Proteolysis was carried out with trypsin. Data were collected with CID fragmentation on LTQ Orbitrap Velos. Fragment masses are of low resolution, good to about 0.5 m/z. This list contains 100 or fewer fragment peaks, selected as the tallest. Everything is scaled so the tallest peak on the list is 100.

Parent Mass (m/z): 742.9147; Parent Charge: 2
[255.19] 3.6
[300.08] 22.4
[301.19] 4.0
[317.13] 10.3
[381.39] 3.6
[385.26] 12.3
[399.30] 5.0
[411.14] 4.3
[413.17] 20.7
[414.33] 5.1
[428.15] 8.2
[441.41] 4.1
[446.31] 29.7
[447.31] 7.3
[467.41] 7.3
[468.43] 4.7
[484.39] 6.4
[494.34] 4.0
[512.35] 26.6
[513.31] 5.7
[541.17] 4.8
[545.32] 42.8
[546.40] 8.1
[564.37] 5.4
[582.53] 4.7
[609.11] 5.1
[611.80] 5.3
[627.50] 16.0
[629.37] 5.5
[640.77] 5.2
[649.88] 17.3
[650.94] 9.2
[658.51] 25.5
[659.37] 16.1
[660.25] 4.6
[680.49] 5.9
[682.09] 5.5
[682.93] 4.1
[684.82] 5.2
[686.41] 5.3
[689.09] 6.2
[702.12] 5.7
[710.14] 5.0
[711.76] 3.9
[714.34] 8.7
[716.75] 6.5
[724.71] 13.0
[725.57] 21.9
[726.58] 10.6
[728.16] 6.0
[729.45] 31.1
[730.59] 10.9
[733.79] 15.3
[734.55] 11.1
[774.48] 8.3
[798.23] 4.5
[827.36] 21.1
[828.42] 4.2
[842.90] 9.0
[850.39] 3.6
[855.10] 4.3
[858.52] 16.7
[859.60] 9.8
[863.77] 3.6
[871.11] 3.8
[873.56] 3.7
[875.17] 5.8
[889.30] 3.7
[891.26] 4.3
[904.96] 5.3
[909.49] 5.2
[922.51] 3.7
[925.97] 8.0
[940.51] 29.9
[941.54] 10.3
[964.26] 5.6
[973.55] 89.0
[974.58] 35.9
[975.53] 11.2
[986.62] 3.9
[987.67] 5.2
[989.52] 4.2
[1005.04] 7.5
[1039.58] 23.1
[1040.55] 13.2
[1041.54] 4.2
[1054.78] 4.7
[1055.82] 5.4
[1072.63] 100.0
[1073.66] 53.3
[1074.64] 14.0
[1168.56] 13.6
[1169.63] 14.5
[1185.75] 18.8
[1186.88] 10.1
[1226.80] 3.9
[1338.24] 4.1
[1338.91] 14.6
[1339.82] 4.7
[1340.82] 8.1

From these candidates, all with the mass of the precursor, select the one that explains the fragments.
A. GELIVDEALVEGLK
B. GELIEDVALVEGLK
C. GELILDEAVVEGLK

A, peptide GELIVDEALVEGLK. Count of matched b and y ions: 20 for A, 18 for B and 13 for C.

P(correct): 0.99
Fragment assignments:
1072.63 → y10
973.55 → y9
1073.66 → y10+i
545.32 → y5
974.58 → y9+i
729.45 → y7
940.51 → b9
446.31 → y4
512.35 → b5
658.51 → y6
1039.58 → b10
300.08 → b3
827.36 → b8
413.17 → b4
1185.75 → y11
649.88 → y12^2
858.52 → y8
627.50 → b6
733.79 → p-18^2
1168.56 → b11
1040.55 → b10+i
385.26 → a4
730.59 → y7+i
941.54 → b9+i
317.13 → y3
1186.88 → y11+i
859.60 → y8+i
714.34 → y13^2
546.40 → y5+i
447.31 → y4+i
484.39 → a5
513.31 → b5+i
414.33 → b4+i
828.42 → b8+i
494.34 → b5-18
922.51 → b9-18